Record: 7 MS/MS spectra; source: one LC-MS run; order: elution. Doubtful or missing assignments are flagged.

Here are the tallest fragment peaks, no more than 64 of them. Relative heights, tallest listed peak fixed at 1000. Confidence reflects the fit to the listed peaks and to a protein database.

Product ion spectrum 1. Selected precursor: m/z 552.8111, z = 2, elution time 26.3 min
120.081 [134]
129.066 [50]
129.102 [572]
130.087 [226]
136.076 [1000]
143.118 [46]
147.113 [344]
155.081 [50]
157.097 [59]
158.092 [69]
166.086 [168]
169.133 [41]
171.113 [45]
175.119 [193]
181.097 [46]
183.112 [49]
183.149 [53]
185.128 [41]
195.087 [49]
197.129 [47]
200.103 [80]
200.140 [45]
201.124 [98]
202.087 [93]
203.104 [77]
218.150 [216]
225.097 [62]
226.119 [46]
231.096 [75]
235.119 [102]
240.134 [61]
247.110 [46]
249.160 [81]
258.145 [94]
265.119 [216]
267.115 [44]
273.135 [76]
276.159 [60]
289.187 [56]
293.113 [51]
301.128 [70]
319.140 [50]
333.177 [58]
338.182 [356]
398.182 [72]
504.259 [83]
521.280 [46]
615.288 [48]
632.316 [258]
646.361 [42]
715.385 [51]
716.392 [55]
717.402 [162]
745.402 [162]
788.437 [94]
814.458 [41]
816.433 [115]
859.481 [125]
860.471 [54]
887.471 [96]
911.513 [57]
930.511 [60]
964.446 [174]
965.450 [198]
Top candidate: REAFQLAAAK
Est. probability: 99%
Lower-ranked matches: none close
Bonds covered: 6 of 9
Source protein: Large ribosomal subunit protein uL16 (rplP, B4F1J1)
Fragment annotation:
- y1, 147.11
- y2, 218.15
- y3, 289.19
- b4, 504.26
- b5, 632.32
- b6, 745.40
- b7, 816.43
- b8, 887.47
- y1-18, 129.10
- y1-17, 130.09
- y2-18, 200.14
- y2-17, 201.12
- y9-18, 930.51
- b5-17, 615.29
- a6, 717.40
- a7, 788.44
- a8, 859.48
- imm F, 120.08

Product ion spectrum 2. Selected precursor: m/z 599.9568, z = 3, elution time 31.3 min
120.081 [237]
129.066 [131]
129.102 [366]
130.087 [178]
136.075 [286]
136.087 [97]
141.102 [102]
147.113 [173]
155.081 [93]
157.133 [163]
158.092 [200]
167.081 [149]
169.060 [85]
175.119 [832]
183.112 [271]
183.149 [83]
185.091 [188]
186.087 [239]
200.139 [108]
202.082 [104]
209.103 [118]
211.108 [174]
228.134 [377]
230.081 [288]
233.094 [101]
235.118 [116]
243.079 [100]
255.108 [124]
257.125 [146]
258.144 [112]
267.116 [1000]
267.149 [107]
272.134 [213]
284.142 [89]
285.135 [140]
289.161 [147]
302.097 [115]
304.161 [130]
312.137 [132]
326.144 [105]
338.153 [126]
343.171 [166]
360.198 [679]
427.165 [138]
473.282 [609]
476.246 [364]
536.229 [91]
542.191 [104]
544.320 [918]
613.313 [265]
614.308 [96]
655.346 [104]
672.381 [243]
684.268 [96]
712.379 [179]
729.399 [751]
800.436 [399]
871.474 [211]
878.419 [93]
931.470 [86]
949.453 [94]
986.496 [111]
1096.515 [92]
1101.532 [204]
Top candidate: unidentified

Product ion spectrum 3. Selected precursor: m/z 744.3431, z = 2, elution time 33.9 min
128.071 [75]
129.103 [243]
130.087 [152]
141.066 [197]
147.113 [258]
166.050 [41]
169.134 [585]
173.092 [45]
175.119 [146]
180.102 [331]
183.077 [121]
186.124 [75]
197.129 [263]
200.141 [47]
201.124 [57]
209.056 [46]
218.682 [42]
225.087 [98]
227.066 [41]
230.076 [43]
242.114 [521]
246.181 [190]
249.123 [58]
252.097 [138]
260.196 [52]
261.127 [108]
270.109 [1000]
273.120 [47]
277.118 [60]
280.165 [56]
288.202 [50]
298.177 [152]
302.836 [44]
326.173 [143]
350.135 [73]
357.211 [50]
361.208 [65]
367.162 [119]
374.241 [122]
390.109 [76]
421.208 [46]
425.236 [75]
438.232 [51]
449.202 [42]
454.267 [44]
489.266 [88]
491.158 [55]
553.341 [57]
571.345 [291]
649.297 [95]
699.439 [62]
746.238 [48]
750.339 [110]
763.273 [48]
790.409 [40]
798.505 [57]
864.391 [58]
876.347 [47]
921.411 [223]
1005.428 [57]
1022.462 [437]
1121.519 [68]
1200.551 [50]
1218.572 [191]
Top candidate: (+26)-ENPVTGNTC(cam)DNIK
Est. probability: 80%
Lower-ranked matches: none close
Fragment annotation:
- y1, 147.11
- y2, 260.20
- y3, 374.24
- y4, 489.27
- y5, 649.30
- y6, 750.34
- y7, 864.39
- y8, 921.41
- y9, 1022.46
- y10, 1121.52
- y11, 1218.57
- b2, 270.11
- b3, 367.16
- y1-18, 129.10
- y1-17, 130.09
- y3-17, 357.21
- y9-17, 1005.43
- y11-18, 1200.55
- b2-18, 252.10
- b3-17, 350.14
- b4-17, 449.20
- a1, 128.07
- a2, 242.11
- PV-28 internal, 169.13
- PV internal, 197.13
- VT internal, 201.12
- DN internal, 230.08
- TGN internal, 273.12
- PVT-18 internal, 280.17
- PVT internal, 298.18
- C(cam)DN internal, 390.11
- NTC(cam)D internal, 491.16

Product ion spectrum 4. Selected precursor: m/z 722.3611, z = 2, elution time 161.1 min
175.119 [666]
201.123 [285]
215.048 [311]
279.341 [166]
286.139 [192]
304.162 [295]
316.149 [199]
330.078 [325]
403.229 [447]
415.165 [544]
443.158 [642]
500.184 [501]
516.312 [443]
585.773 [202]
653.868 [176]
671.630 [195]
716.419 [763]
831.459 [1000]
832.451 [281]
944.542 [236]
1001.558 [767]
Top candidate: C(pyrocam)ADLGLDTVLVER
Est. probability: 75%
Lower-ranked matches: none close
Fragment annotation:
- y1, 175.12
- y2, 304.16
- y3, 403.23
- y4, 516.31
- y6, 716.42
- y7, 831.46
- y8, 944.54
- y9, 1001.56
- b2, 215.05
- b3, 330.08
- b4, 443.16
- b5, 500.18
- a4, 415.17
- TV internal, 201.12
- DLG internal, 286.14
- DTV internal, 316.15

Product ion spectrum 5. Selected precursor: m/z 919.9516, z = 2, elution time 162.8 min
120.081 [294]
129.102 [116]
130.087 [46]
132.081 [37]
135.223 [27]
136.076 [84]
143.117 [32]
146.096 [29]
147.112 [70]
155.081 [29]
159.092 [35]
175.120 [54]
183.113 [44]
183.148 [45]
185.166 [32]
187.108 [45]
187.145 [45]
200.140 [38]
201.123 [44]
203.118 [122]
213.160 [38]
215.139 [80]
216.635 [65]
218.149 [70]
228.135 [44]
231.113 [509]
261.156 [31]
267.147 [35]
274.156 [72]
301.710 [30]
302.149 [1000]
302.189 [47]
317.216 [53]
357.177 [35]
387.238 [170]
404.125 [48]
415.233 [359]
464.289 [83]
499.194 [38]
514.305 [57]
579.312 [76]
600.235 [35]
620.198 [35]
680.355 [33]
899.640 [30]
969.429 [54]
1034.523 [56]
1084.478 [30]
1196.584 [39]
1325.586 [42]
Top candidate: (+26)-FGALVELNC(cam)ETDFVAK
Est. probability: 90%
Lower-ranked matches: none close
Bonds covered: 11 of 15
Source protein: Elongation factor Ts (tsf, B4F2D2)
Fragment annotation:
- y1, 147.11
- y2, 218.15
- y3, 317.22
- y4, 464.29
- y5, 579.31
- y6, 680.36
- y8, 969.43
- y11, 1325.59
- b2, 231.11
- b3, 302.15
- b4, 415.23
- b5, 514.31
- y1-18, 129.10
- y1-17, 130.09
- y2-18, 200.14
- y2-17, 201.12
- a1, 146.10
- a2, 203.12
- a3, 274.16
- a4, 387.24
- LV-28 internal, 185.17
- LV internal, 213.16
- LN internal, 228.14
- ELN internal, 357.18
- NC(cam)E internal, 404.13
- imm F, 120.08

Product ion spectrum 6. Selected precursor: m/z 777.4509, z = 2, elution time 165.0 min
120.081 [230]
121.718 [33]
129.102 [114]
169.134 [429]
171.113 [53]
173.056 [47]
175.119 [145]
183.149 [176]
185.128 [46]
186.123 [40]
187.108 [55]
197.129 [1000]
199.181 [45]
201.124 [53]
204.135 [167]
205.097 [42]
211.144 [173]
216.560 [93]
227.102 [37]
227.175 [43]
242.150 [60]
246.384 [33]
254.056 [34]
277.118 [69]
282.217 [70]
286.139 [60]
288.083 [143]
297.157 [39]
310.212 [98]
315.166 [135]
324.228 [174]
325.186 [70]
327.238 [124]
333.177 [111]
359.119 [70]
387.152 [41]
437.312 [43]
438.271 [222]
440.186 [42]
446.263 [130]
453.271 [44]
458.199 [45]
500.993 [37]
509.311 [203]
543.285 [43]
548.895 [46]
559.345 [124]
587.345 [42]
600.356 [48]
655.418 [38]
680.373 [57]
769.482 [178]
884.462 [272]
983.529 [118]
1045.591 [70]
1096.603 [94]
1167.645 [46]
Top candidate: (+26)-LGIQAFEPILIEGK
Est. probability: 90%
Lower-ranked matches: none close
Bonds covered: 9 of 13
Source protein: DNA-directed RNA polymerase subunit beta' (rpoC, B4EYU8)
Fragment annotation:
- y2, 204.14
- y3, 333.18
- y4, 446.26
- y5, 559.35
- y7, 769.48
- y9, 1045.59
- b2, 197.13
- b3, 310.21
- b4, 438.27
- b5, 509.31
- y1-18, 129.10
- y2-18, 186.12
- y2-17, 187.11
- y3-18, 315.17
- a2, 169.13
- a3, 282.22
- GI internal, 171.11
- PI-28 internal, 183.15
- IL-28 internal, 199.18
- PI internal, 211.14
- EP internal, 227.10
- IL internal, 227.18
- IQ internal, 242.15
- FE internal, 277.12
- PIL internal, 324.23
- PILI internal, 437.31
- EPIL internal, 453.27
- imm F, 120.08

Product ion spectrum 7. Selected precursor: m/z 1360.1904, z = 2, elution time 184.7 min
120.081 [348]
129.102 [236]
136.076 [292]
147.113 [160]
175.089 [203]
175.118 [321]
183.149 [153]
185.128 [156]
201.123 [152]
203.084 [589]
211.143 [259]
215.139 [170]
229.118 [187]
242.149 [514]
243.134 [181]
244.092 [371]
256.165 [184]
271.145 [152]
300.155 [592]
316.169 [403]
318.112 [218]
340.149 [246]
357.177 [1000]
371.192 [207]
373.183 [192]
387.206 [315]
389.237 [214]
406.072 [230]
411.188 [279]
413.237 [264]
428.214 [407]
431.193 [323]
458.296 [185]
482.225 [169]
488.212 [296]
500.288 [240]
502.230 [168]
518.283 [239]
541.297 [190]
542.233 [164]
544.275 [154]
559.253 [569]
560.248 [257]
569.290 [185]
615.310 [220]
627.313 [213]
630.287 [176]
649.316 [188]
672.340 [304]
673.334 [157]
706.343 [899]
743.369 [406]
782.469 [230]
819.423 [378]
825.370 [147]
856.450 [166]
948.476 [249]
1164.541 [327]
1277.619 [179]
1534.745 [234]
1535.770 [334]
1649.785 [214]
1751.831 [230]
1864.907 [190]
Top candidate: AMLQDIAILTN(deam)GTVISEEIGMELEK
Est. probability: 90%
Lower-ranked matches: none close
Bonds covered: 17 of 24
Source protein: Chaperonin GroEL (groEL, B4EXE2)
Fragment annotation:
- y1, 147.11
- y3, 389.24
- y4, 518.28
- y5, 649.32
- y6, 706.34
- y7, 819.42
- y8, 948.48
- y10, 1164.54
- y11, 1277.62
- y14, 1534.75
- y15, 1649.79
- b2, 203.08
- b3, 316.17
- b5, 559.25
- b6, 672.34
- b7, 743.37
- b8, 856.45
- y1-18, 129.10
- b5-17, 542.23
- a2, 175.09
- DIA internal, 300.16
- GME internal, 318.11
- LQD internal, 357.18
- DIAI internal, 413.24
- QDIA internal, 428.21
- EIGM internal, 431.19
- MLQD internal, 488.21

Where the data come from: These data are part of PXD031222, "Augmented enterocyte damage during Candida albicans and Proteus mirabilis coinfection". Species in the dataset: Candida albicans and Proteus mirabilis HI4320. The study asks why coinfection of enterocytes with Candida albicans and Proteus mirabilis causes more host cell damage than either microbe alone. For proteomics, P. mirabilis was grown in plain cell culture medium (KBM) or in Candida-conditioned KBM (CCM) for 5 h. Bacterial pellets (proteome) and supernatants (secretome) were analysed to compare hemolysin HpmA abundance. The sample: strain: HI4320; medium: KBM cell culture medium; treatment: none (unconditioned medium); time: 5 h. Peptides were produced with trypsin as the protease. Mass spectrometer used: Q Exactive HF.